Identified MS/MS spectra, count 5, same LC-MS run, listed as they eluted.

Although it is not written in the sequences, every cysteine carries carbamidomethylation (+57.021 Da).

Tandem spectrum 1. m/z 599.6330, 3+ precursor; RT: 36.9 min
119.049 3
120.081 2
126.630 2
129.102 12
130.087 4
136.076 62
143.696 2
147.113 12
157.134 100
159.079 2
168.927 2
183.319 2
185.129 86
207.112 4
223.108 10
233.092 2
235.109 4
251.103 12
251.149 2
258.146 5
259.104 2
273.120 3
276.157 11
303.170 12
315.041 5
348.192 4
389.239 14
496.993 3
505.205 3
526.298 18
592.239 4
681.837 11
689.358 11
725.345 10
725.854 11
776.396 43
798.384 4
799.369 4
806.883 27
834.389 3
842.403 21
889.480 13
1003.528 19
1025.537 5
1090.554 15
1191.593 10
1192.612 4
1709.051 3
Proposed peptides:
- IAYSGNTSNLSYHLEK (confidence 0.99)
Protein's organism: Homo sapiens
Assigned peaks: y1-H2O = 129.102, y1-NH3 = 130.087, imm(Y) = 136.076, y1 = 147.113, a2 = 157.134, b2 = 185.129, internal AY-CO = 207.112, internal YS-CO = 223.108, internal YS-H2O = 233.092, internal AY = 235.109, internal YS = 251.103, internal HL = 251.149, y2-H2O = 258.146, internal SGN = 259.104, internal GNT = 273.120, y2 = 276.157, b3 = 348.192, y3 = 389.239, y4 = 526.298, y12++ = 681.837, y5 = 689.358, y6 = 776.396, y14++ = 806.883, y15++ = 842.403, y7 = 889.480, y8 = 1003.528, y9 = 1090.554, y10 = 1191.593

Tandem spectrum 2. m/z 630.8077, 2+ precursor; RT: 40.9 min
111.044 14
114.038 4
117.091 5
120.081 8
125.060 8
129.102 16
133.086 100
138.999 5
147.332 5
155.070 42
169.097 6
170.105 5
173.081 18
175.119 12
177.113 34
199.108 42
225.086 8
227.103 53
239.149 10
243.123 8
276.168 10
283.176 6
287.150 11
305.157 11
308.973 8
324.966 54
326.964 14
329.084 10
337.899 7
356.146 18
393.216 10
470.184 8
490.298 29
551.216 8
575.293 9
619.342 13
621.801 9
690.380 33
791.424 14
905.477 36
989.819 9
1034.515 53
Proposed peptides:
- PEENTAETITR (confidence 0.99)
Protein's organism: Homo sapiens
Assigned peaks: y1 = 175.119, a2 = 199.108, b2 = 227.103, y2 = 276.168, b3 = 356.146, y4 = 490.298, y5 = 619.342, precursor-H2O++ = 621.801, y6 = 690.380, y7 = 791.424, y8 = 905.477, y9 = 1034.515

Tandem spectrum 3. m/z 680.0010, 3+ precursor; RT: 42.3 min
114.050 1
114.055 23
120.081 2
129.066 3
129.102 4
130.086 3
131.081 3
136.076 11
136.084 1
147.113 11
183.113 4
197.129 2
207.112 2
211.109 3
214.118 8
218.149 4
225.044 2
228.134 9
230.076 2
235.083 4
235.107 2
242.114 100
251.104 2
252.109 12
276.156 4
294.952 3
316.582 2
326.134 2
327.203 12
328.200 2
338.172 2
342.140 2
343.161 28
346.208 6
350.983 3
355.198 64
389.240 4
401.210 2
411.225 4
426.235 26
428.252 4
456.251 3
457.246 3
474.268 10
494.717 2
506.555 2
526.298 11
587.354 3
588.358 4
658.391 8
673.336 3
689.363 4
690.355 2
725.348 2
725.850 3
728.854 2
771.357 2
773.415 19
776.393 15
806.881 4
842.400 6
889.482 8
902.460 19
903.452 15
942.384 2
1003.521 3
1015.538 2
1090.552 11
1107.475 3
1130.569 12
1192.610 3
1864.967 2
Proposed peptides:
- (+42.01)-AQIAYSGNTSNLSYHLEK (confidence 0.99)
Protein's organism: Homo sapiens
Assigned peaks: b1 = 114.055, y1-H2O = 129.102, y1-NH3 = 130.086, imm(Y) = 136.076, y1 = 147.113, internal AY-CO = 207.112, a2 = 214.118, internal NL = 228.134, internal AY = 235.107, b2 = 242.114, internal YS = 251.104, y2 = 276.156, a3 = 327.203, b3-NH3 = 338.172, b3 = 355.198, y3 = 389.240, b4 = 426.235, y4 = 526.298, y5 = 689.363, y13++ = 725.348, y13++ iso1 = 725.850, y6 = 776.393, y14++ = 806.881, y15++ = 842.400, y7 = 889.482, y8 = 1003.521, y9 = 1090.552

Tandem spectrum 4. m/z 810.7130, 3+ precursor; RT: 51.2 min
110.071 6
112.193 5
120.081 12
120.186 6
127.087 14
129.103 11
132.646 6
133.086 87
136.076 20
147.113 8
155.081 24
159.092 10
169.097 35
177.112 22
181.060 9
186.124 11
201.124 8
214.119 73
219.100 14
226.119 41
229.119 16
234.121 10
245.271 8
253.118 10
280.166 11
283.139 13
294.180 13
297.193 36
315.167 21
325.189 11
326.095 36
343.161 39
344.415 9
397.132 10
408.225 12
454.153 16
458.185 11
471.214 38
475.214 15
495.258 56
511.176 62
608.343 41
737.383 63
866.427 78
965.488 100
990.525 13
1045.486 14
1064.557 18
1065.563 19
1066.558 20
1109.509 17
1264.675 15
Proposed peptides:
- GGVEDQEEWHAQVVEELSNFK (confidence 0.99)
Protein's organism: Homo sapiens
Assigned peaks: imm(H) = 110.071, imm(F) = 120.081, y1-H2O = 129.103, y1 = 147.113, imm(W) = 159.092, a3 = 186.124, internal LS = 201.124, b3 = 214.119, internal VE = 229.119, y2 = 294.180, a4 = 315.167, b4 = 343.161, y3 = 408.225, b5 = 458.185, y4 = 495.258, y5 = 608.343, y6 = 737.383, y7 = 866.427, y8 = 965.488, y9 = 1064.557, y9 iso1 = 1065.563, y9 iso2 = 1066.558

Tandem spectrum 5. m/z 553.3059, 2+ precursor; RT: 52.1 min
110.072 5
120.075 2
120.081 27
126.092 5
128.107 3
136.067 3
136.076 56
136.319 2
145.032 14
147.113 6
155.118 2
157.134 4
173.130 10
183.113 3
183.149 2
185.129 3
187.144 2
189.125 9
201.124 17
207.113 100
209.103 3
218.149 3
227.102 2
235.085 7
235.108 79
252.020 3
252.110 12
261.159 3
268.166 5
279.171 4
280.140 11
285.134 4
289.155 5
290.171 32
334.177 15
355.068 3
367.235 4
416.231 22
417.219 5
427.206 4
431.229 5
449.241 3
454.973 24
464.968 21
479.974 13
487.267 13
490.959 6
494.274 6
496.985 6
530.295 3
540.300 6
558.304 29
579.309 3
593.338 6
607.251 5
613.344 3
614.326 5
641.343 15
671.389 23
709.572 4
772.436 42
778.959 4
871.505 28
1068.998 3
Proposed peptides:
- AYVTLAAHFL (confidence 0.99)
Protein's organism: Homo sapiens
Assigned peaks: imm(H) = 110.072, imm(F) = 120.081, imm(Y) = 136.076, internal LA-CO = 157.134, internal VT-CO = 173.130, internal VT-H2O = 183.113, internal LA = 185.129, internal VT = 201.124, a2 = 207.113, internal AH = 209.103, b2 = 235.108, y2-H2O = 261.159, y2 = 279.171, internal AAH = 280.140, internal HF = 285.134, b3 = 334.177, y3 = 416.231, y4 = 487.267, b5-H2O = 530.295, y5 = 558.304, y6 = 671.389, y7 = 772.436, y8 = 871.505

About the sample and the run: Species sampled: Homo sapiens. Precursors were fragmented using HCD.